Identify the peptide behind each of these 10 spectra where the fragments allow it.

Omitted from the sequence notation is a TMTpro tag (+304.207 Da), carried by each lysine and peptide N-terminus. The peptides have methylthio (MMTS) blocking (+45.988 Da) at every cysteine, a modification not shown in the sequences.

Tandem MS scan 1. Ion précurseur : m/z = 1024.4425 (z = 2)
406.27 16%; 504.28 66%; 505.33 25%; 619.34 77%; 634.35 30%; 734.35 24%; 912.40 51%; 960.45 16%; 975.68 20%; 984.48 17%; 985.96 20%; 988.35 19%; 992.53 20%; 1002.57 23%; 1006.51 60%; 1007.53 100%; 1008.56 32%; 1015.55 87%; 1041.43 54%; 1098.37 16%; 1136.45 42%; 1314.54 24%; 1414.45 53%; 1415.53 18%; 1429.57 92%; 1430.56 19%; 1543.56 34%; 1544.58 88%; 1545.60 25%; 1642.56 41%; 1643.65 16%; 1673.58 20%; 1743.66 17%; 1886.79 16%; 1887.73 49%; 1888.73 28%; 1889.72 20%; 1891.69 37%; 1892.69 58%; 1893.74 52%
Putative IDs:
- TVECEEGSEDDESLR, probability 99%
Modified residues: only the fixed ones; Precursor neutral mass: 2046.870 Da
Peak assignments:
406.27 16% "b1"; 504.28 66% "y4"; 505.33 25% "b2"; 619.34 77% "y5"; 634.35 30% "b3"; 734.35 24% "y6"; 912.40 51% "b5"; 960.45 16% "?"; 975.68 20% "?"; 984.48 17% "?"; 985.96 20% "?"; 988.35 19% "?"; 992.53 20% "?"; 1002.57 23% "?"; 1006.51 60% "?"; 1007.53 100% "y9"; 1008.56 32% "y9 iso1"; 1015.55 87% "prec-H2O++"; 1041.43 54% "b6"; 1098.37 16% "b7"; 1136.45 42% "y10"; 1314.54 24% "b9"; 1414.45 53% "y12"; 1415.53 18% "y12 iso1"; 1429.57 92% "b10"; 1430.56 19% "b10 iso1"; 1543.56 34% "y13"; 1544.58 88% "b11"; 1545.60 25% "b11 iso1"; 1642.56 41% "y14"; 1643.65 16% "y14 iso1"; 1673.58 20% "b12"; 1743.66 17% "b13-NH3"; 1886.79 16% "?"; 1887.73 49% "?"; 1888.73 28% "?"; 1889.72 20% "?"; 1891.69 37% "?"; 1892.69 58% "?"; 1893.74 52% "?"

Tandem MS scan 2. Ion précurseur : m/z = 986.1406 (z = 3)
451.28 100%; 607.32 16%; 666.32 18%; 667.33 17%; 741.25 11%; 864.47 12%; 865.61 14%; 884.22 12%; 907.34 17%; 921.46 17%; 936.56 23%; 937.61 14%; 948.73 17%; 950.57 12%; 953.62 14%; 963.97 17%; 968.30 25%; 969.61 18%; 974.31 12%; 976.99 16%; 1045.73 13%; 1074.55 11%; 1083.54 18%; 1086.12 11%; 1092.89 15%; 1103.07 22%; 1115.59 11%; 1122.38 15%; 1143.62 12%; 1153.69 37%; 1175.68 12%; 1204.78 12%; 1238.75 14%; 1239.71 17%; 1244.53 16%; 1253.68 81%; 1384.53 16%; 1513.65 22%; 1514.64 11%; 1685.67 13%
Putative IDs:
- NSESTLFDSVEGDGAMM[+15.9949]EEGVK, probability 60%
- NSESTLFDSVEGDGAM[+15.9949]MEEGVK, probability 30%
Precursor neutral mass: 2955.400 Da
Peak assignments under the best match:
451.28 100% "y1"; 607.32 16% "y3 or a3"; 666.32 18% "?"; 667.33 17% "?"; 741.25 11% "?"; 864.47 12% "?"; 865.61 14% "y5"; 884.22 12% "?"; 907.34 17% "b15++"; 921.46 17% "?"; 936.56 23% "b6"; 937.61 14% "?"; 948.73 17% "?"; 950.57 12% "?"; 953.62 14% "?"; 963.97 17% "b16-H2O++"; 968.30 25% "?"; 969.61 18% "?"; 974.31 12% "?"; 976.99 16% "?"; 1045.73 13% "?"; 1074.55 11% "?"; 1083.54 18% "b7"; 1086.12 11% "?"; 1092.89 15% "?"; 1103.07 22% "?"; 1115.59 11% "?"; 1122.38 15% "?"; 1143.62 12% "y7"; 1153.69 37% "?"; 1175.68 12% "b19++"; 1204.78 12% "?"; 1238.75 14% "?"; 1239.71 17% "?"; 1244.53 16% "b21-H2O++"; 1253.68 81% "b21++"; 1384.53 16% "b10"; 1513.65 22% "b11"; 1514.64 11% "b11 iso1"; 1685.67 13% "b13"

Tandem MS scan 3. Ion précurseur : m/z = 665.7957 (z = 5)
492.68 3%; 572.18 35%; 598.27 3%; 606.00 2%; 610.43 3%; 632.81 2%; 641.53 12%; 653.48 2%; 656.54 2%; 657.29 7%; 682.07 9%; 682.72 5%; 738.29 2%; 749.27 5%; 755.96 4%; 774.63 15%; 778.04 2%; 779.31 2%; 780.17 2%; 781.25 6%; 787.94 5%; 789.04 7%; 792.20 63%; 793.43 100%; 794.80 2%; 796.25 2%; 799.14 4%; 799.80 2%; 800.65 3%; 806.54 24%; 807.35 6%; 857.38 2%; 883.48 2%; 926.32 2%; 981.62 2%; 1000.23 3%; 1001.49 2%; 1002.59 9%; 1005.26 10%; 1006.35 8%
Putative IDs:
- ASSQQEKEDKPAETKK, probability 98%
Modified residues: only the fixed ones; Precursor neutral mass: 3323.942 Da
Peak assignments:
492.68 3% "?"; 572.18 35% "?"; 598.27 3% "?"; 606.00 2% "?"; 610.43 3% "?"; 632.81 2% "?"; 641.53 12% "y6++"; 653.48 2% "?"; 656.54 2% "?"; 657.29 7% "?"; 682.07 9% "b10+++"; 682.72 5% "?"; 738.29 2% "?"; 749.27 5% "?"; 755.96 4% "?"; 774.63 15% "?"; 778.04 2% "?"; 779.31 2% "?"; 780.17 2% "?"; 781.25 6% "?"; 787.94 5% "?"; 789.04 7% "?"; 792.20 63% "?"; 793.43 100% "?"; 794.80 2% "?"; 796.25 2% "?"; 799.14 4% "?"; 799.80 2% "?"; 800.65 3% "?"; 806.54 24% "b9++ or b5"; 807.35 6% "?"; 857.38 2% "?"; 883.48 2% "?"; 926.32 2% "?"; 981.62 2% "?"; 1000.23 3% "?"; 1001.49 2% "?"; 1002.59 9% "?"; 1005.26 10% "?"; 1006.35 8% "?"

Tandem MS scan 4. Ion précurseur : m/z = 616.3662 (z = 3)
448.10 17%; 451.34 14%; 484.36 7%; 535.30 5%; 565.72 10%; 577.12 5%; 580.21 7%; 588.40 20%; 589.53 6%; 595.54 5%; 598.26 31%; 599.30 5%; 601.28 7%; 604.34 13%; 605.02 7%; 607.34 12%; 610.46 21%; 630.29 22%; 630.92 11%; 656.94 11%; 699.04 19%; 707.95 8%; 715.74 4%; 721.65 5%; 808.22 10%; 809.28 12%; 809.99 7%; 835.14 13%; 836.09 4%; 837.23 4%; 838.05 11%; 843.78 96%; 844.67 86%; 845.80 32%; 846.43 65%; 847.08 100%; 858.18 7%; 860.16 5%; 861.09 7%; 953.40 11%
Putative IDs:
- TEKYEHK, probability 90%
Modified residues: only the fixed ones; Precursor neutral mass: 1846.077 Da
Peak assignments:
448.10 17% "?"; 451.34 14% "y1"; 484.36 7% "b3++"; 535.30 5% "b2"; 565.72 10% "b4++"; 577.12 5% "?"; 580.21 7% "?"; 588.40 20% "y2"; 589.53 6% "y2 iso1"; 595.54 5% "?"; 598.26 31% "?"; 599.30 5% "?"; 601.28 7% "?"; 604.34 13% "?"; 605.02 7% "?"; 607.34 12% "?"; 610.46 21% "prec-H2O+++"; 630.29 22% "b5++"; 630.92 11% "?"; 656.94 11% "y5++"; 699.04 19% "b6++"; 707.95 8% "?"; 715.74 4% "?"; 721.65 5% "y6++"; 808.22 10% "?"; 809.28 12% "?"; 809.99 7% "?"; 835.14 13% "?"; 836.09 4% "?"; 837.23 4% "?"; 838.05 11% "?"; 843.78 96% "?"; 844.67 86% "?"; 845.80 32% "?"; 846.43 65% "?"; 847.08 100% "?"; 858.18 7% "?"; 860.16 5% "?"; 861.09 7% "?"; 953.40 11% "?"

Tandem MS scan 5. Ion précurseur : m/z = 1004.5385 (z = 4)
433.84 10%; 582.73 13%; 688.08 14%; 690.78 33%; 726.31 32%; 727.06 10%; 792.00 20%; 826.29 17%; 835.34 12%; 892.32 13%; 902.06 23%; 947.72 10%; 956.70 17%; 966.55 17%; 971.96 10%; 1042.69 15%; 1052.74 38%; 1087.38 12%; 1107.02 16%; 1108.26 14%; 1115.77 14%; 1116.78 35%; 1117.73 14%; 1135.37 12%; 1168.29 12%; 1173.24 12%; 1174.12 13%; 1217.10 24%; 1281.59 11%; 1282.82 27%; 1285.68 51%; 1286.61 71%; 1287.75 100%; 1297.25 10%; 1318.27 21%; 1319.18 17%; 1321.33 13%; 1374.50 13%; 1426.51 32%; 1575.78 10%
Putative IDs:
- KEGGALSEAMSLEGDEWELSKENVQPLR, probability 99%
Modified residues: only the fixed ones; Precursor neutral mass: 4014.125 Da
Peak assignments:
433.84 10% "b2++"; 582.73 13% "b6++"; 688.08 14% "y9++"; 690.78 33% "b8++"; 726.31 32% "y6"; 727.06 10% "?"; 792.00 20% "b10++"; 826.29 17% "?"; 835.34 12% "b11++"; 892.32 13% "b12++"; 902.06 23% "y12++"; 947.72 10% "?"; 956.70 17% "b13++"; 966.55 17% "y13++"; 971.96 10% "?"; 1042.69 15% "b15++"; 1052.74 38% "y15++"; 1087.38 12% "?"; 1107.02 16% "b16++"; 1108.26 14% "?"; 1115.77 14% "?"; 1116.78 35% "y16++"; 1117.73 14% "?"; 1135.37 12% "b23+++"; 1168.29 12% "b24+++"; 1173.24 12% "?"; 1174.12 13% "?"; 1217.10 24% "y18++"; 1281.59 11% "?"; 1282.82 27% "y19++"; 1285.68 51% "?"; 1286.61 71% "?"; 1287.75 100% "y8"; 1297.25 10% "?"; 1318.27 21% "y20++"; 1319.18 17% "?"; 1321.33 13% "b19++"; 1374.50 13% "?"; 1426.51 32% "y22++"; 1575.78 10% "y26++"

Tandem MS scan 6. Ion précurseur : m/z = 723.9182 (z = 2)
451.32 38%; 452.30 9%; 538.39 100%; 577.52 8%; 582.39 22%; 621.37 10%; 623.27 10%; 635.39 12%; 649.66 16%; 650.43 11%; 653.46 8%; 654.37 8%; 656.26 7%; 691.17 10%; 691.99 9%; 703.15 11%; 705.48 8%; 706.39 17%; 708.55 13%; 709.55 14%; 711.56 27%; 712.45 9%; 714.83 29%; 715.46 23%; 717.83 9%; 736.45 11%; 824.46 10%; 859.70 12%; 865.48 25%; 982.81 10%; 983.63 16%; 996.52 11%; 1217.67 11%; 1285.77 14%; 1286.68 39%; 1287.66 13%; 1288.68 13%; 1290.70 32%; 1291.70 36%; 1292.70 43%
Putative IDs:
- GNFLEMK, probability 95%
Modified residues: only the fixed ones; Precursor neutral mass: 1445.822 Da
Peak assignments:
451.32 38% "y1"; 452.30 9% "y1 iso1"; 538.39 100% "?"; 577.52 8% "?"; 582.39 22% "y2"; 621.37 10% "?"; 623.27 10% "b3"; 635.39 12% "?"; 649.66 16% "?"; 650.43 11% "?"; 653.46 8% "?"; 654.37 8% "?"; 656.26 7% "?"; 691.17 10% "?"; 691.99 9% "?"; 703.15 11% "?"; 705.48 8% "?"; 706.39 17% "?"; 708.55 13% "?"; 709.55 14% "?"; 711.56 27% "y3"; 712.45 9% "y3 iso1"; 714.83 29% "prec-H2O++"; 715.46 23% "?"; 717.83 9% "?"; 736.45 11% "b4"; 824.46 10% "y4"; 859.70 12% "?"; 865.48 25% "b5"; 982.81 10% "?"; 983.63 16% "?"; 996.52 11% "b6"; 1217.67 11% "?"; 1285.77 14% "?"; 1286.68 39% "?"; 1287.66 13% "?"; 1288.68 13% "?"; 1290.70 32% "?"; 1291.70 36% "?"; 1292.70 43% "?"

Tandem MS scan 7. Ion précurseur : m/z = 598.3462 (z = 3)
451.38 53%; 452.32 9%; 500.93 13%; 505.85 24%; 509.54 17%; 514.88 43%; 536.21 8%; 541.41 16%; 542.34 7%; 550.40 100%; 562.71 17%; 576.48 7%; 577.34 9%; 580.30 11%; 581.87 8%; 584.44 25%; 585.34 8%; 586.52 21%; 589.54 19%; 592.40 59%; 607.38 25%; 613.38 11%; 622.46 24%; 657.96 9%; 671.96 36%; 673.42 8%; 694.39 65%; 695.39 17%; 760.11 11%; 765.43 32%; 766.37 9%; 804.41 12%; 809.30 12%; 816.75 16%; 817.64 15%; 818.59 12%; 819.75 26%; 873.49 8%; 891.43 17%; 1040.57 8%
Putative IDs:
- SPLAMSHASGVK, probability 99%
Modified residues: only the fixed ones; Precursor neutral mass: 1792.017 Da
Peak assignments:
451.38 53% "y1"; 452.32 9% "y1 iso1"; 500.93 13% "?"; 505.85 24% "b7-H2O++"; 509.54 17% "?"; 514.88 43% "b7++"; 536.21 8% "?"; 541.41 16% "b8-H2O++"; 542.34 7% "?"; 550.40 100% "y2 or b8++"; 562.71 17% "?"; 576.48 7% "?"; 577.34 9% "?"; 580.30 11% "?"; 581.87 8% "?"; 584.44 25% "?"; 585.34 8% "?"; 586.52 21% "?"; 589.54 19% "?"; 592.40 59% "prec-H2O+++"; 607.38 25% "y3"; 613.38 11% "b10-H2O++"; 622.46 24% "b10++"; 657.96 9% "?"; 671.96 36% "b11++"; 673.42 8% "b4"; 694.39 65% "y4"; 695.39 17% "y4 iso1"; 760.11 11% "?"; 765.43 32% "y5"; 766.37 9% "y5 iso1"; 804.41 12% "b5"; 809.30 12% "?"; 816.75 16% "?"; 817.64 15% "?"; 818.59 12% "?"; 819.75 26% "?"; 873.49 8% "b6-H2O"; 891.43 17% "b6"; 1040.57 8% "?"

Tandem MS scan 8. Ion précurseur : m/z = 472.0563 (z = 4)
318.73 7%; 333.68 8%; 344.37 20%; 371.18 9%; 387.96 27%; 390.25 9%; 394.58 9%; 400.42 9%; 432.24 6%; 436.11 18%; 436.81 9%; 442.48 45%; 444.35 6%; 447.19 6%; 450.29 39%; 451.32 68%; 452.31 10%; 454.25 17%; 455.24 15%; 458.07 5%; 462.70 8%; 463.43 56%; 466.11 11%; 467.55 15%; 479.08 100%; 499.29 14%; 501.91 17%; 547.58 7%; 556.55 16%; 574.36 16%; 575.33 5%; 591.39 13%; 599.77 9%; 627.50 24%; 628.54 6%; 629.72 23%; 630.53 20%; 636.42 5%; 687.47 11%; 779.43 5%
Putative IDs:
- VVALSNNKK, probability 99%
Modified residues: only the fixed ones; Precursor neutral mass: 1884.196 Da
Peak assignments:
318.73 7% "?"; 333.68 8% "?"; 344.37 20% "b4++"; 371.18 9% "?"; 387.96 27% "b5++"; 390.25 9% "?"; 394.58 9% "?"; 400.42 9% "y5+++"; 432.24 6% "?"; 436.11 18% "?"; 436.81 9% "?"; 442.48 45% "y2++"; 444.35 6% "?"; 447.19 6% "?"; 450.29 39% "?"; 451.32 68% "y1"; 452.31 10% "y1 iso1"; 454.25 17% "?"; 455.24 15% "?"; 458.07 5% "?"; 462.70 8% "?"; 463.43 56% "?"; 466.11 11% "?"; 467.55 15% "prec-H2O++++"; 479.08 100% "?"; 499.29 14% "y3++"; 501.91 17% "b7++"; 547.58 7% "?"; 556.55 16% "y4++"; 574.36 16% "b3"; 575.33 5% "b3 iso1"; 591.39 13% "?"; 599.77 9% "y5++"; 627.50 24% "?"; 628.54 6% "?"; 629.72 23% "?"; 630.53 20% "?"; 636.42 5% "?"; 687.47 11% "b4"; 779.43 5% "?"

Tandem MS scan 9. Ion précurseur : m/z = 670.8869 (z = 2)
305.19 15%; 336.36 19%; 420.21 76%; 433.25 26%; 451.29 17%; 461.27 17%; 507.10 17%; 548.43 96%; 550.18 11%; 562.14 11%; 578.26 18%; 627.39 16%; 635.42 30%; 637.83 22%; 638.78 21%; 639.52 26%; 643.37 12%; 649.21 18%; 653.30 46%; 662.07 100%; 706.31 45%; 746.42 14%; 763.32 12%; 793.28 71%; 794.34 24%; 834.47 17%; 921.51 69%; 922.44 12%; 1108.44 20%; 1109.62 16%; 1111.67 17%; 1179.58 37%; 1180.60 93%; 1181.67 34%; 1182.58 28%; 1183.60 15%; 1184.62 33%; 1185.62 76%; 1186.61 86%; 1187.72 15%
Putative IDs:
- DSAQSPK, probability 99%
Modified residues: only the fixed ones; Precursor neutral mass: 1339.759 Da
Peak assignments:
305.19 15% "?"; 336.36 19% "?"; 420.21 76% "b1"; 433.25 26% "y1-H2O"; 451.29 17% "y1"; 461.27 17% "y6++"; 507.10 17% "b2"; 548.43 96% "y2"; 550.18 11% "a3"; 562.14 11% "?"; 578.26 18% "b3"; 627.39 16% "?"; 635.42 30% "y3"; 637.83 22% "?"; 638.78 21% "?"; 639.52 26% "?"; 643.37 12% "?"; 649.21 18% "?"; 653.30 46% "?"; 662.07 100% "prec-H2O++"; 706.31 45% "b4"; 746.42 14% "y4-NH3"; 763.32 12% "y4"; 793.28 71% "b5"; 794.34 24% "b5 iso1"; 834.47 17% "y5"; 921.51 69% "y6"; 922.44 12% "y6 iso1"; 1108.44 20% "?"; 1109.62 16% "?"; 1111.67 17% "?"; 1179.58 37% "?"; 1180.60 93% "?"; 1181.67 34% "?"; 1182.58 28% "?"; 1183.60 15% "?"; 1184.62 33% "?"; 1185.62 76% "?"; 1186.61 86% "?"; 1187.72 15% "?"

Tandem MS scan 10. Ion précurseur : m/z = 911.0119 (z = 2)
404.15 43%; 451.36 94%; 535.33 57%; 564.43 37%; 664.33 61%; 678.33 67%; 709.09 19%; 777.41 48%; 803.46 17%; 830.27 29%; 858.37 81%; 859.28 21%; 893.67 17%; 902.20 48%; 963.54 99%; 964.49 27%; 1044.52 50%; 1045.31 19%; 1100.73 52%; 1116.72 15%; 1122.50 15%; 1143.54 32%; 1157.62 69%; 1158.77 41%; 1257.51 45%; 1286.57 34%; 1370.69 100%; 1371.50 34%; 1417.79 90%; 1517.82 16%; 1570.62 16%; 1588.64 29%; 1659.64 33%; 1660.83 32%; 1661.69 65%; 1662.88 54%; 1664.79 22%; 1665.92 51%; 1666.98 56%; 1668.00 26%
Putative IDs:
- VMEGHGEVNIK, probability 99%
Modified residues: only the fixed ones; Precursor neutral mass: 1820.009 Da
Peak assignments:
404.15 43% "b1"; 451.36 94% "y1"; 535.33 57% "b2"; 564.43 37% "y2"; 664.33 61% "b3"; 678.33 67% "y3"; 709.09 19% "y10++"; 777.41 48% "y4"; 803.46 17% "?"; 830.27 29% "a5"; 858.37 81% "b5"; 859.28 21% "b5 iso1"; 893.67 17% "?"; 902.20 48% "prec-H2O++"; 963.54 99% "y6"; 964.49 27% "y6 iso1"; 1044.52 50% "b7"; 1045.31 19% "?"; 1100.73 52% "y7"; 1116.72 15% "?"; 1122.50 15% "?"; 1143.54 32% "b8"; 1157.62 69% "y8"; 1158.77 41% "y8 iso1"; 1257.51 45% "b9"; 1286.57 34% "y9"; 1370.69 100% "b10"; 1371.50 34% "b10 iso1"; 1417.79 90% "y10"; 1517.82 16% "?"; 1570.62 16% "?"; 1588.64 29% "?"; 1659.64 33% "?"; 1660.83 32% "?"; 1661.69 65% "?"; 1662.88 54% "?"; 1664.79 22% "?"; 1665.92 51% "?"; 1666.98 56% "?"; 1668.00 26% "?"

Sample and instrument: The sample material stems from Homo sapiens. Sample conditions: strain: neuroblastoma cell line expressing inducible ALK-BirA*; material: cells; extract: streptavidin pull-down of biotinylated proteins. Proteins were cut into peptides with trypsin. Note that the data were acquired on Orbitrap Fusion Lumos with CID fragmentation. The fragment scans are low resolution (about ±0.5 m/z).